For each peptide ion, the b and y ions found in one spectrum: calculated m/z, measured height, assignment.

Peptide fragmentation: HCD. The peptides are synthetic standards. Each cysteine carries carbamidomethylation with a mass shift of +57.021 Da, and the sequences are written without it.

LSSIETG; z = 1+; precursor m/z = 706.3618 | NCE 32
```
177.087;0.214 <y2>
201.123;1.000 <b2>
288.155;0.857 <b3>
306.130;0.286 <y3>
401.239;0.143 <b4>
530.282;0.143 <b5>
631.330;0.107 <b6>
```

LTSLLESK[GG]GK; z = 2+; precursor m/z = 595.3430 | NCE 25
```
147.113;0.020 <y1>
204.134;0.100 <y2>
215.139;0.440 <b2>
302.171;0.120 <b3>
388.219;0.050 <y6 2+>
415.255;0.190 <b4>
444.761;0.030 <y7 2+>
446.272;0.090 <y3>
488.277;0.300 <y8 2+>
528.339;0.120 <b5>
533.304;0.380 <y4>
538.801;0.240 <y9 2+>
657.382;0.060 <b6>
662.347;0.830 <y5>
744.414;0.010 <b7>
775.431;0.900 <y6>
888.515;0.250 <y7>
975.547;1.000 <y8>
986.552;0.050 <b8>
1043.573;0.020 <b9>
1076.595;0.160 <y9>
```

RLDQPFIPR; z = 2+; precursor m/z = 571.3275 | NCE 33
```
175.119;0.190 <y1>
257.143;0.020 <b4 2+>
270.192;0.050 <b2>
272.172;0.230 <y2>
305.669;0.070 <b5 2+>
379.203;0.030 <b6 2+>
385.219;0.940 <b3>
513.278;0.290 <b4>
532.324;0.030 <y4>
629.377;0.270 <y5>
757.436;1.000 <y6>
870.483;0.400 <b7>
872.462;0.160 <y7>
967.536;0.070 <b8>
985.547;0.270 <y8>
```

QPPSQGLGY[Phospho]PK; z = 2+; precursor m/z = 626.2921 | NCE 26
```
147.113;0.030 <y1>
226.119;0.020 <b2>
244.166;0.580 <y2>
410.203;0.040 <b4>
487.195;0.100 <y3>
513.736;0.790 <y9 2+>
544.217;0.360 <y4>
562.263;0.170 <y10 2+>
657.301;0.100 <y5>
714.322;1.000 <y6>
842.381;0.030 <y7>
929.413;0.140 <y8>
1026.466;0.670 <y9>
1105.471;0.020 <b10>
```

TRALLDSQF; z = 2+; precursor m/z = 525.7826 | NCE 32
```
166.086;0.410 <y1>
258.156;0.050 <b2>
278.184;0.010 <b5 2+>
294.145;0.040 <y2>
329.193;0.030 <b3>
335.698;0.080 <b6 2+>
379.214;0.070 <b7 2+>
442.277;0.370 <b4>
555.361;0.490 <b5>
670.388;1.000 <b6>
757.420;0.380 <b7>
885.479;0.440 <b8>
```

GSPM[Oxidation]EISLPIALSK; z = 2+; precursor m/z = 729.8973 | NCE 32
```
147.113;0.080 <y1>
234.145;0.360 <y2>
242.114;0.020 <b3>
347.229;0.180 <y3>
389.149;0.030 <b4>
418.266;0.230 <y4>
518.192;0.050 <b5>
531.350;0.020 <y5>
609.344;0.040 <y11 2+>
628.403;0.570 <y6>
631.276;0.030 <b6>
657.871;1.000 <y12 2+>
741.487;0.130 <y7>
828.519;0.510 <y8>
941.603;0.200 <y9>
1070.646;0.250 <y10>
1217.681;0.070 <y11>
```

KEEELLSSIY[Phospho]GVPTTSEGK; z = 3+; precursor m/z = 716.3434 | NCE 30
```
147.113;0.050 <y1>
204.134;0.060 <y2>
315.161;0.020 <b5 2+>
360.182;0.290 <y7 2+>
371.703;0.020 <b6 2+>
387.187;0.020 <b3>
420.209;0.060 <y4>
516.230;0.080 <b4>
521.257;0.120 <y5>
616.284;0.020 <y11 2+>
622.304;0.090 <y6>
629.314;0.140 <b5>
636.792;0.020 <b10 2+>
665.302;0.040 <b11 2+>
719.357;1.000 <y7>
742.398;0.150 <b6>
818.425;0.020 <y8>
829.430;0.070 <b7>
875.447;0.170 <y9>
916.462;0.120 <b8>
1029.546;0.080 <b9>
1118.477;0.170 <y10>
1272.576;0.020 <b10>
1329.597;0.140 <b11>
1428.666;0.020 <b12>
```

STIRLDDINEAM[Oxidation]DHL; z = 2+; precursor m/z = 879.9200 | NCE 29
```
269.161;1.000 <y2>
384.188;0.278 <y3>
458.272;0.167 <b4>
514.772;0.111 <b9 2+>
531.223;0.167 <y4>
602.260;0.278 <y5>
686.383;0.389 <b6>
801.410;1.000 <b7>
814.373;0.833 <b14 2+>
845.346;0.111 <y7>
914.494;0.278 <b8>
958.430;0.278 <y8>
1028.537;0.278 <b9>
1073.457;0.111 <y9>
1157.580;0.500 <b10>
1228.617;0.389 <b11>
1301.568;0.111 <y11>
1375.652;0.278 <b12>
1490.679;0.611 <b13>
```

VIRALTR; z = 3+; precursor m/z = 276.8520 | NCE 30
```
175.119;1.000 <y1>
185.134;0.080 <b3 2+>
276.167;0.400 <y2>
308.698;0.640 <y5 2+>
369.261;0.080 <b3>
389.251;0.210 <y3>
440.298;0.280 <b4>
460.288;0.910 <y4>
```

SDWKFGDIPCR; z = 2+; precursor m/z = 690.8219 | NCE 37
```
175.119;0.140 <y1>
203.066;0.040 <b2>
335.150;0.020 <y2>
389.146;0.050 <b3>
432.202;0.380 <y3>
496.753;0.080 <y8 2+>
517.241;0.010 <b4>
545.286;1.000 <y4>
589.792;0.020 <y9 2+>
647.306;0.010 <y10 2+>
660.313;0.070 <y5>
664.309;0.060 <b5>
717.335;0.440 <y6>
836.357;0.010 <b7>
864.403;0.890 <y7>
992.498;0.160 <y8>
1178.578;0.020 <y9>
```

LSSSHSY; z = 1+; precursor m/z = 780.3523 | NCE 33
```
201.123;0.120 <b2>
269.113;0.110 <y2>
406.172;1.000 <y3>
493.204;0.250 <y4>
512.246;0.760 <b5>
580.236;0.260 <y5>
599.278;0.700 <b6>
667.268;0.220 <y6>
```

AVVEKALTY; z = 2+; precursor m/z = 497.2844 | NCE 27
```
171.113;0.690 <b2>
182.081;0.370 <y1>
270.181;0.090 <b3>
283.129;0.220 <y2>
399.224;0.030 <b4>
412.232;0.300 <y7 2+>
461.766;0.030 <y8 2+>
467.250;0.010 <y4>
527.319;0.020 <b5>
595.345;0.220 <y5>
598.356;0.070 <b6>
711.440;0.110 <b7>
724.388;0.440 <y6>
812.488;0.100 <b8>
823.456;1.000 <y7>
922.524;0.020 <y8>
```

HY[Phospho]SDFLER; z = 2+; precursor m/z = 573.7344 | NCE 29
```
175.119;0.310 <y1>
304.162;0.070 <y2>
381.096;0.480 <b2>
417.246;0.040 <y3>
468.128;0.030 <b3>
564.314;0.460 <y4>
583.155;0.260 <b4>
679.341;0.070 <y5>
730.223;0.140 <b5>
766.373;0.700 <y6>
843.307;0.150 <b6>
972.350;0.150 <b7>
1009.403;1.000 <y7>
```

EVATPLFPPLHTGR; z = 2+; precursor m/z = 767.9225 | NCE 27
```
175.119;0.030 <y1>
229.118;0.080 <b2>
300.155;0.130 <b3>
333.188;0.020 <y3>
389.222;0.090 <y7 2+>
401.203;0.170 <b4>
462.756;0.050 <y8 2+>
470.247;0.010 <y4>
567.825;0.490 <y10 2+>
611.340;0.040 <b6>
618.348;0.120 <y11 2+>
653.867;0.060 <y12 2+>
680.384;0.060 <y6>
758.408;0.150 <b7>
777.437;1.000 <y7>
924.505;0.210 <y8>
1037.589;0.060 <y9>
1134.642;0.850 <y10>
1235.690;0.050 <y11>
1306.727;0.040 <y12>
```